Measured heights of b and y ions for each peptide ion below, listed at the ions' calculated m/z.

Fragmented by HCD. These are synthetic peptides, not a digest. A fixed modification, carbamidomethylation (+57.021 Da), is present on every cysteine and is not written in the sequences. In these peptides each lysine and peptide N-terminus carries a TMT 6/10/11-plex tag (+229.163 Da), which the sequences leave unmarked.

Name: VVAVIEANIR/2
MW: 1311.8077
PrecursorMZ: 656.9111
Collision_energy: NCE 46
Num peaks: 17
175.119 75 y_1
288.203 13 y_2
329.239 74 b_1
402.246 7 y_3
428.307 48 b_2
473.283 46 y_4
499.344 98 b_3
598.413 100 b_4
602.326 7 y_5
711.497 31 b_5
715.410 9 y_6
814.478 6 y_7
840.539 20 b_6
885.515 15 y_8
911.576 6 b_7
984.584 18 y_9
1025.619 2 b_8

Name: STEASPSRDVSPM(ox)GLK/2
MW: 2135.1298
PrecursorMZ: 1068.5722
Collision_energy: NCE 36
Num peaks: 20
317.202 14 b_1
376.276 100 y_1
418.250 10 b_2
489.360 15 y_2
546.381 37 y_3
547.292 39 b_3
618.330 33 b_4
705.362 45 b_5
716.395 6 y_11 2+
790.469 10 y_5
795.430 16 y_13 2+
824.396 5 b_14 2+
880.938 6 b_15 2+
889.446 6 b_7
910.475 6 y_15 2+
976.570 7 y_7
1045.548 19 b_8
1160.574 68 b_9
1259.643 13 b_10
1346.675 22 b_11